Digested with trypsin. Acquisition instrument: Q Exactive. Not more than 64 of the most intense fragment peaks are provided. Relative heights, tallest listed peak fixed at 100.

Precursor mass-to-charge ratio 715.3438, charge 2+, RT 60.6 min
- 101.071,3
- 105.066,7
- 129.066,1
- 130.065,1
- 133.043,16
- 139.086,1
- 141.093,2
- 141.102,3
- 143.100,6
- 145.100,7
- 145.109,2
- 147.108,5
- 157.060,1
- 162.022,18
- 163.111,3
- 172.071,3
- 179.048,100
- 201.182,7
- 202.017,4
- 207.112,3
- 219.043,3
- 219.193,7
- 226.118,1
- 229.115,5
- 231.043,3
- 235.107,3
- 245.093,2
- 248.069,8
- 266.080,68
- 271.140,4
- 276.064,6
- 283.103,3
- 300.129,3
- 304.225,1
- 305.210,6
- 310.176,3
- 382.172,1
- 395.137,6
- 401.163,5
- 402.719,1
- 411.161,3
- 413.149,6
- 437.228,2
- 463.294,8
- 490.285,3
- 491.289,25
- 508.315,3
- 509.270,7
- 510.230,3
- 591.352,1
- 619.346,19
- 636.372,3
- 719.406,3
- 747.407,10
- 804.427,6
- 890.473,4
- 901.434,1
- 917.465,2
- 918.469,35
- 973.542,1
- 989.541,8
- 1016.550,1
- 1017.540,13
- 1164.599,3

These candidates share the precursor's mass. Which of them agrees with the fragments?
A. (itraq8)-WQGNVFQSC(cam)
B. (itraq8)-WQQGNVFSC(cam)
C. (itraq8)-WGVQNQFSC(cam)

B, which is (itraq8)-WQQGNVFSC(cam).

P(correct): 0.99
Fragment matches:
mz,ion
101.07,Q immonium
133.04,C(cam) immonium
172.07,int. GN
179.05,y1
207.11,int. FS-CO
235.11,int. FS
248.07,y2-H2O
266.08,y2
271.14,int. GNV
300.13,int. QGN
305.21,tag ion
395.14,y3-H2O
413.15,y3
463.29,a1
491.29,b1
591.35,a2
619.35,b2
719.41,a3
747.41,b3
804.43,b4
890.47,a5
901.43,b5-NH3
918.47,b5
989.54,a6
1017.54,b6
1164.60,b7